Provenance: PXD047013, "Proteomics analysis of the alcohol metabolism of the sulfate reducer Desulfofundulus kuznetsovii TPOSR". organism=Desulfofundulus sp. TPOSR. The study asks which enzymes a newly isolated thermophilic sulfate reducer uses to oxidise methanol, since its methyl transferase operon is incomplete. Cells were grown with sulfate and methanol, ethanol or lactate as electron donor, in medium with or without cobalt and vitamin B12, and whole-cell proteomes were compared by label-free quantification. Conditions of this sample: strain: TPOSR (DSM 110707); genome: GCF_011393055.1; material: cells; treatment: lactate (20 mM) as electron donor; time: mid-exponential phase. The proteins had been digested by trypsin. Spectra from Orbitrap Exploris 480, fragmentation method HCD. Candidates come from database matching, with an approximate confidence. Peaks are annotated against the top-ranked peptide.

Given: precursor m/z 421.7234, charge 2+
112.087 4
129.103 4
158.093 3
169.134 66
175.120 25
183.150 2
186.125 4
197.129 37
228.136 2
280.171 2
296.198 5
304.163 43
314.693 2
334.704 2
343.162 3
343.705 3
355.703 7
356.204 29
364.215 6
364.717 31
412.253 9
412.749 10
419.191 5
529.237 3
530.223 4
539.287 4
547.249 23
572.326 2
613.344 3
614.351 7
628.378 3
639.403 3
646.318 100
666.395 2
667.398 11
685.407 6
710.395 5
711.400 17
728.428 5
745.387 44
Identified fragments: 175.120 [y1 +R], 304.163 [y2 +E], 419.191 [y3 +D], 547.249 [y4 +Q], 646.318 [y5 +V], 745.387 [y6 +V], 197.129 [b2 +PV], 296.198 [b3 +V], 539.287 [b5 +QD], 158.093 [y1-NH3], 529.237 [y4-H2O], 530.223 [y4-NH3], 169.134 [a2], 228.136 [int. VQ], 343.162 [int. VQD], 112.087 [immonium R-NH3]
Proposed peptides:
1. PVVQDER - almost certain
Calculated monoisotopic mass: 841.4294 Da
Mass error: +3.4 ppm
Stretches of unproven order: none